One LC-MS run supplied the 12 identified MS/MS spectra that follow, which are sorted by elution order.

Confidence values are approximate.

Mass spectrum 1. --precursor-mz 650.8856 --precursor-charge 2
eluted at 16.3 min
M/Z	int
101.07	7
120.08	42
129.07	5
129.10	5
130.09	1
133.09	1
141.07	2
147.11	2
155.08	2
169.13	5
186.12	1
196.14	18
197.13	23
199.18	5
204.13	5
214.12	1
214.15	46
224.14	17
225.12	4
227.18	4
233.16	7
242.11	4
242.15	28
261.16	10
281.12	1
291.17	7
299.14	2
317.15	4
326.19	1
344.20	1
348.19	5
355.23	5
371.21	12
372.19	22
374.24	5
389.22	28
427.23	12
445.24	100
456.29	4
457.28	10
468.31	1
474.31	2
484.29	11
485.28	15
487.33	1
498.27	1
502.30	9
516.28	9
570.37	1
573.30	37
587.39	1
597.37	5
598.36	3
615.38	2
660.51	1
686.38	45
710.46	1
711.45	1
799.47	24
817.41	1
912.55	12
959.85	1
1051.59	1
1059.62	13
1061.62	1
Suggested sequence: QLFLIIGAPGSGK
Confidence: 99%
Not ruled out: n/a
Matched peaks:
147.11  y(1)
204.13  y(2)
291.17  y(3)
348.19  y(4)
445.24  y(5)
516.28  y(6)
573.30  y(7)
686.38  y(8)
799.47  y(9)
912.55  y(10)
1059.62  y(11)
242.15  b(2)
389.22  b(3)
502.30  b(4)
615.38  b(5)
129.10  y(1)-H2O
130.09  y(1)-NH3
186.12  y(2)-H2O
427.23  y(5)-H2O
498.27  y(6)-H2O
224.14  b(2)-H2O
225.12  b(2)-NH3
371.21  b(3)-H2O
372.19  b(3)-NH3
484.29  b(4)-H2O
485.28  b(4)-NH3
597.37  b(5)-H2O
598.36  b(5)-NH3
710.46  b(6)-H2O
101.07  a(1)
214.15  a(2)
474.31  a(4)
129.07  int GA
155.08  int PG
199.18  int LI-CO
227.18  int LI
233.16  int LF-CO
242.11  int PGS
261.16  int LF
299.14  int PGSG
355.23  int IIGA
374.24  int LFL
487.33  int LFLI
120.08  immonium F

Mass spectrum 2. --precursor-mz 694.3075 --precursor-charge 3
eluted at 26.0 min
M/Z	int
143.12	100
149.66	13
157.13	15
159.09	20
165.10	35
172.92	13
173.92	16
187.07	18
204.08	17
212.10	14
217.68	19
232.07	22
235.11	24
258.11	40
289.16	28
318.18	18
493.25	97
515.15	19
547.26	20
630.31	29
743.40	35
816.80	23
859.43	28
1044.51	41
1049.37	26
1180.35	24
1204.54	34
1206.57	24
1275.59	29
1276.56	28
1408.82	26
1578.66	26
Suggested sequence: GLFC[Carbamidomethyl]AGEAAC[Carbamidomethyl]WDLHGFNR
Confidence: 90%
Not ruled out: n/a
Matched peaks:
289.16  y(2)
493.25  y(4)
630.31  y(5)
743.40  y(6)
1044.51  y(8)
1204.54  y(9)
1275.59  y(10)
318.18  b(3)
143.12  a(2)
187.07  int GE
204.08  int C[Carbamidomethyl]A-CO
232.07  int C[Carbamidomethyl]A
258.11  int AGE
159.09  immonium W

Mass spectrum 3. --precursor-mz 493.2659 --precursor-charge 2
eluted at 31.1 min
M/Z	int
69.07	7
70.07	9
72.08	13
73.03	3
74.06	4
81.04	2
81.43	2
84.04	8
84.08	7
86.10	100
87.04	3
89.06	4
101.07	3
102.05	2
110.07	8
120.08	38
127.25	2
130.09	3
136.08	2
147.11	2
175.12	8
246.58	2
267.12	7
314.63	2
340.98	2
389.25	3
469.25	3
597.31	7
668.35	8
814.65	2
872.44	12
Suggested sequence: IGFAQFFR
Confidence: 98%
Not ruled out: n/a
Matched peaks:
175.12  y(1)
469.25  y(3)
597.31  y(4)
668.35  y(5)
872.44  y(7)
84.04  immonium Q-NH3
86.10  immonium L/I
101.07  immonium Q
120.08  immonium F

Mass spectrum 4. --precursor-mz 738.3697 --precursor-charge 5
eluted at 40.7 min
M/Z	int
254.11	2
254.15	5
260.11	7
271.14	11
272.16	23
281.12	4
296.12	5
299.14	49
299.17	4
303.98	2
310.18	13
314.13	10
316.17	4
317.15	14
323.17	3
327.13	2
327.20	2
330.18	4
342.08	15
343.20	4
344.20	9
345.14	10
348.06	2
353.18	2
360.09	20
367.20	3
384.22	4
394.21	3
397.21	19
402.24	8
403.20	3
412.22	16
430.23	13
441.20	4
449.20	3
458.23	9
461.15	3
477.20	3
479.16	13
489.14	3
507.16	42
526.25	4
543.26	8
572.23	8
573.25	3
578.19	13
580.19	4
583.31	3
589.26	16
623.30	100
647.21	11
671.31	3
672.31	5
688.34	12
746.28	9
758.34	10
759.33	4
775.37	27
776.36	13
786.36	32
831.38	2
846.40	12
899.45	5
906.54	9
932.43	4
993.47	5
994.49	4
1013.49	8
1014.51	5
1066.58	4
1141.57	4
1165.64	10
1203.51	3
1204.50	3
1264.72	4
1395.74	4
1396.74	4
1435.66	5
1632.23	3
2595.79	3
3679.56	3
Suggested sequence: SASALMVVC[Carbamidomethyl]PLRPSELLPHGHYMQNLYPESYK
Confidence: 90%
Not ruled out: n/a
Matched peaks:
310.18  y(2)
397.21  y(3)
526.25  y(4)
623.30  y(5)
786.36  y(6)
899.45  y(7)
1013.49  y(8)
1435.66  y(11)
932.43  y(15)++
317.15  b(4)
430.23  b(5)
299.14  b(4)-H2O
412.22  b(5)-H2O
543.26  b(6)-H2O
402.24  a(5)
254.15  int SAL-H2O
272.16  int SAL
296.12  int PSE-H2O
314.13  int PSE
316.17  int ALM
330.18  int MVV
343.20  int ASAL
344.20  int LMV
403.20  int SALM
477.20  int YPES

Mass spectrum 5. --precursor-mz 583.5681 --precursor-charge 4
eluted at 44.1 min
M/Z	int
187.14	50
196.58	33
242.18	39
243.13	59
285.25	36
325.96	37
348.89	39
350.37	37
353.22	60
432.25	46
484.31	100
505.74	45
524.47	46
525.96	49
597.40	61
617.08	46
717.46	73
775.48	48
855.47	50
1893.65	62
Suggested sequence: KLEIIEEMENSGQIDLLTKK
Confidence: 90%
Not ruled out: n/a
Matched peaks:
717.46  y(6)
242.18  b(2)
484.31  b(4)
597.40  b(5)
855.47  b(7)
353.22  b(3)-H2O

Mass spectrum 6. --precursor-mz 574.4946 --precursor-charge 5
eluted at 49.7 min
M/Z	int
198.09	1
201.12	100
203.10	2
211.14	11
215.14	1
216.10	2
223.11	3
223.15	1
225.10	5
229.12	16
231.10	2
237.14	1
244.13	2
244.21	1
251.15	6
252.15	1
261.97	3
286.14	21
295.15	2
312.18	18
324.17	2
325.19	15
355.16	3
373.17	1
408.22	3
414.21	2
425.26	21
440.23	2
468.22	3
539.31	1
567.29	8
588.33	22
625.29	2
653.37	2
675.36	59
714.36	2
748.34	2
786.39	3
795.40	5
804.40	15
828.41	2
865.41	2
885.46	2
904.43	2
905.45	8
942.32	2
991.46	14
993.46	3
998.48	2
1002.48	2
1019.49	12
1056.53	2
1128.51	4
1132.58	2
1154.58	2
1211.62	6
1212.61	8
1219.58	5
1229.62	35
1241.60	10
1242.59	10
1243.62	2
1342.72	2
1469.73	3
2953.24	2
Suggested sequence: GLDISGVSHVFNYHLPLNTESYIHR
Confidence: 90%
Not ruled out: n/a
Matched peaks:
312.18  y(2)
425.26  y(3)
588.33  y(4)
675.36  y(5)
804.40  y(6)
905.45  y(7)
1019.49  y(8)
1132.58  y(9)
1229.62  y(10)
1342.72  y(11)
286.14  b(3)
295.15  y(2)-NH3
786.39  y(6)-H2O
1002.48  y(8)-NH3
1211.62  y(10)-H2O
1212.61  y(10)-NH3
1154.58  y(19)-H2O++
198.09  int NT-H2O
201.12  int IS
203.10  int TE-CO
211.14  int LP
216.10  int NT
223.15  int HL-CO
225.10  int SH
229.12  int LD
231.10  int TE
237.14  int HV
244.13  int SGV
251.15  int HL
324.17  int VSH
325.19  int PLN
373.17  int DISG
414.21  int YHL

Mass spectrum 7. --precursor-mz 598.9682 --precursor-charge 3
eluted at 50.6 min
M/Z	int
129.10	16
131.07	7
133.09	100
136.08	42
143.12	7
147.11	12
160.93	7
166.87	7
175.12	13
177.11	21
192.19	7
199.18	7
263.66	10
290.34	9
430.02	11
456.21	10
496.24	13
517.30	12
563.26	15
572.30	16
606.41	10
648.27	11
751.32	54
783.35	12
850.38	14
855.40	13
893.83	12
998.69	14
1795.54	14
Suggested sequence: SGTLNVPYIVGMGEAMR
Confidence: 90%
Not ruled out: n/a
Matched peaks:
175.12  y(1)
563.26  y(5)
751.32  y(7)
850.38  y(8)
572.30  b(6)
456.21  b(5)-NH3
136.08  immonium Y

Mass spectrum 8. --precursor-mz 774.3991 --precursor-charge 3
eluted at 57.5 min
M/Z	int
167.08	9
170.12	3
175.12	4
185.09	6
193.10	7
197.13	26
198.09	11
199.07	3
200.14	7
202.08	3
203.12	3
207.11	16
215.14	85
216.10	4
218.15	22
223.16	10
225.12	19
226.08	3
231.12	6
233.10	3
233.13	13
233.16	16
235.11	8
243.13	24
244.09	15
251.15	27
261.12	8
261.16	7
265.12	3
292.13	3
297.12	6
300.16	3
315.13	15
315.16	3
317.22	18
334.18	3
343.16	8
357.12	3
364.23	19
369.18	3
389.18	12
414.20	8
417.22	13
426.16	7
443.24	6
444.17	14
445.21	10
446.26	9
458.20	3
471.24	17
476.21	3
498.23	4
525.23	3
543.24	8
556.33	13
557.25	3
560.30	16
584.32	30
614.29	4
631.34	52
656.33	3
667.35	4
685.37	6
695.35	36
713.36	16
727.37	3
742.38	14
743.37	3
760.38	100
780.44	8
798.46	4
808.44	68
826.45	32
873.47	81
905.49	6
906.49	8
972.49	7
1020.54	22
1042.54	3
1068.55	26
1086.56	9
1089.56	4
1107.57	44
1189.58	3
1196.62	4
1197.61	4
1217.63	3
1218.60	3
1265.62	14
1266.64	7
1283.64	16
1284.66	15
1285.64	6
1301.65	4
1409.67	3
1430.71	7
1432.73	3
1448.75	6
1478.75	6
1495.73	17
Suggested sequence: ELGYIHLPYQSFIEANEVAK
Confidence: 99%
Not ruled out: n/a
Matched peaks:
218.15  y(2)
317.22  y(3)
446.26  y(4)
560.30  y(5)
631.34  y(6)
760.38  y(7)
873.47  y(8)
1020.54  y(9)
1107.57  y(10)
1495.73  y(13)
243.13  b(2)
300.16  b(3)
713.36  b(6)
826.45  b(7)
1086.56  b(9)
1301.65  b(11)
200.14  y(2)-H2O
742.38  y(7)-H2O
1089.56  y(10)-H2O
1217.63  y(11)-H2O
1218.60  y(11)-NH3
225.12  b(2)-H2O
445.21  b(4)-H2O
695.35  b(6)-H2O
808.44  b(7)-H2O
905.49  b(8)-H2O
1068.55  b(9)-H2O
1283.64  b(11)-H2O
1430.71  b(12)-H2O
215.14  a(2)
685.37  a(6)
198.09  int QS-H2O
207.11  int SF-CO
216.10  int QS
223.16  int IH-CO
226.08  int NE-H2O
233.13  int PY-CO
233.16  int FI-CO
235.11  int SF
244.09  int NE
251.15  int IH
261.12  int PY
261.16  int FI
292.13  int YQ
297.12  int EAN-H2O
315.13  int EAN
334.18  int LGY
343.16  int NEV
364.23  int IHL
389.18  int PYQ
444.17  int EANE
471.24  int GYIH
476.21  int PYQS

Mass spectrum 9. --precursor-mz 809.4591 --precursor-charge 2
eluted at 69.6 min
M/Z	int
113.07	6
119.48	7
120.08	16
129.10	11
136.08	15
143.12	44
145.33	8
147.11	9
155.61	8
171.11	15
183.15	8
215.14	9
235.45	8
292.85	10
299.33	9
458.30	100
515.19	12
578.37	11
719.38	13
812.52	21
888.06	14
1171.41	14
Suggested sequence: GIEEYTILQIPTLK
Confidence: 90%
Not ruled out: n/a
Matched peaks:
147.11  y(1)
458.30  y(4)
812.52  y(7)
171.11  b(2)
129.10  y(1)-H2O
143.12  a(2)
215.14  int TI
136.08  immonium Y

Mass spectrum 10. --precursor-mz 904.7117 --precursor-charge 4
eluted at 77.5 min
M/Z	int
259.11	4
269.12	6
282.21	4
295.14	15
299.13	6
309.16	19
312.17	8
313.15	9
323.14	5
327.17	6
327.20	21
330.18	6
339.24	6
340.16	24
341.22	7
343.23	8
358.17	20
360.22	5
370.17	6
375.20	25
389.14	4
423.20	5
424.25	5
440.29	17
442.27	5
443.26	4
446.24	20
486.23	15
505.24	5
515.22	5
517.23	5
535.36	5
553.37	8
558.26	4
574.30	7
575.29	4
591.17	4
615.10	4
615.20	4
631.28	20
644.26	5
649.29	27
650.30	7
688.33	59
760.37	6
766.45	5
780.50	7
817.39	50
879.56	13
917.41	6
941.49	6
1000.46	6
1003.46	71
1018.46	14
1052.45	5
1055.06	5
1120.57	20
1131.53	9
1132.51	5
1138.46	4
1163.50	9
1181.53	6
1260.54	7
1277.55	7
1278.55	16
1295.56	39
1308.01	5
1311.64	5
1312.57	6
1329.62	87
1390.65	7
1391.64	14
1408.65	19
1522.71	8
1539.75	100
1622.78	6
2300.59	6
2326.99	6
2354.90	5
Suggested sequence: GGGSVQYGPNTYGGIVNIITKPIPTQWENQAAER
Confidence: 99%
Not ruled out: n/a
Matched peaks:
375.20  y(3)
446.24  y(4)
574.30  y(5)
688.33  y(6)
817.39  y(7)
1003.46  y(8)
1131.53  y(9)
1329.62  y(11)
1539.75  y(13)
941.49  y(16)++
1055.06  y(18)++
259.11  b(4)
358.17  b(5)
486.23  b(6)
649.29  b(7)
917.41  b(10)
1018.46  b(11)
1181.53  b(12)
1295.56  b(14)
1408.65  b(15)
1312.57  y(11)-NH3
1522.71  y(13)-NH3
340.16  b(5)-H2O
631.28  b(7)-H2O
1000.46  b(11)-H2O
1163.50  b(12)-H2O
1277.55  b(14)-H2O
1278.55  b(14)-NH3
1390.65  b(15)-H2O
1391.64  b(15)-NH3
330.18  a(5)
269.12  int GPN
295.14  int PNT-H2O
309.16  int PTQ-H2O
313.15  int PNT
327.17  int PTQ
327.20  int IVN
339.24  int KPI
341.22  int NII
343.23  int ITK
370.17  int GPNT
440.29  int IVNI
442.27  int NIIT

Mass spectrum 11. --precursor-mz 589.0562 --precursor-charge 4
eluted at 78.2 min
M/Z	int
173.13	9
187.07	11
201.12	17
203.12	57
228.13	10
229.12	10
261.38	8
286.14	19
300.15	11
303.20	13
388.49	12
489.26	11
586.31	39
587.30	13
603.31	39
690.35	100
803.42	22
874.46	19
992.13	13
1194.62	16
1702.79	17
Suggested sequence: EVLNPHEVLYVADALSGQDGVK
Confidence: 90%
Not ruled out: n/a
Matched peaks:
303.20  y(3)
603.31  y(6)
803.42  y(8)
874.46  y(9)
229.12  b(2)
690.35  b(6)
1194.62  b(10)
201.12  a(2)
187.07  int AD
228.13  int LN
286.14  int VAD
300.15  int DAL

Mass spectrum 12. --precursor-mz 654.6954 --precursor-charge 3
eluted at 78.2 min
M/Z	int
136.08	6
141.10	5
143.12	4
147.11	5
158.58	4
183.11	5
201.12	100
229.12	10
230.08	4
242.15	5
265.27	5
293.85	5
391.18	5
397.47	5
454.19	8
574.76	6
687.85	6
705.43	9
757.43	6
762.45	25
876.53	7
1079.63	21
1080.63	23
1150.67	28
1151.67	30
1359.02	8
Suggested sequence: DLDNAGLIAGFIGPYGLKK
Confidence: 90%
Not ruled out: n/a
Matched peaks:
147.11  y(1)
705.43  y(6)
762.45  y(7)
1079.63  y(10)
1150.67  y(11)
229.12  b(2)
201.12  a(2)
230.08  int DN
242.15  int AGL
136.08  immonium Y

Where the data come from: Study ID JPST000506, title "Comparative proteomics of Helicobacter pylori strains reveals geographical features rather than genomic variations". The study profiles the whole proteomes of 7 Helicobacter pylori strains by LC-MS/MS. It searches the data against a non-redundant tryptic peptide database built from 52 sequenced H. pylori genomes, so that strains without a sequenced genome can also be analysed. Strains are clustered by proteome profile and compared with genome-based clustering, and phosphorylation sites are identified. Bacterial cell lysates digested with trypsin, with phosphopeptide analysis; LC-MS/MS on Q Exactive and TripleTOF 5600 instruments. The sample: organism: Helicobacter pylori. The digesting enzyme was trypsin.